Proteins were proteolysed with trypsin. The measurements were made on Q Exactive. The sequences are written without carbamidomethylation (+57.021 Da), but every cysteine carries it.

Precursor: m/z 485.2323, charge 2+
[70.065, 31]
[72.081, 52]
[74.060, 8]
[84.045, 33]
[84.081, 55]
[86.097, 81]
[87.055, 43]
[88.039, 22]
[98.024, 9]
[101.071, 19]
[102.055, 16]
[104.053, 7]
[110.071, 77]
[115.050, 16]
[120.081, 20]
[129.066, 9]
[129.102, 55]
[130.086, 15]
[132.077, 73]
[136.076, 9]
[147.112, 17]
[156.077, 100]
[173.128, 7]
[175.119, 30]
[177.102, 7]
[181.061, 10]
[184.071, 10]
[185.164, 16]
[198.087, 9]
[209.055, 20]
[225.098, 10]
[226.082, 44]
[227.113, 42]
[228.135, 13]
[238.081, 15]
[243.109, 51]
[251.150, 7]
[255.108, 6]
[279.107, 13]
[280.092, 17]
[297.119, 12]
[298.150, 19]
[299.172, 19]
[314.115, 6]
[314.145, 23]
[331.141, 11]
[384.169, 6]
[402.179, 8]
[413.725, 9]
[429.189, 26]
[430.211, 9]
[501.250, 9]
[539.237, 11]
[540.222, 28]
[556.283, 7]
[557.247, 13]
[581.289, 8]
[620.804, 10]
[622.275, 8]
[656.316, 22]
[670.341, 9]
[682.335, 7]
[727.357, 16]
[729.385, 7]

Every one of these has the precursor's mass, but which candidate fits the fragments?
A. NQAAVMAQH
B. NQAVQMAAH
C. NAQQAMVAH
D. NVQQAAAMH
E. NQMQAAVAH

B fits best.

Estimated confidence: very strong, 99%
Explained peaks: imm V 72.08 | imm Q-NH3 84.05 | a(1) 87.06 | imm Q 101.07 | imm M 104.05 | imm H 110.07 | y(1) 156.08 | b(2)-H2O 225.10 | b(2)-NH3 226.08 | y(2) 227.11 | internal VQ 228.14 | b(2) 243.11 | b(3)-NH3 297.12 | y(3) 298.15 | internal QAV 299.17 | b(3) 314.15 | internal QMA 331.14 | internal QMAA 402.18 | y(4) 429.19 | internal AVQM 430.21 | y(5)-NH3 540.22 | y(5) 557.25 | y(6) 656.32 | y(7) 727.36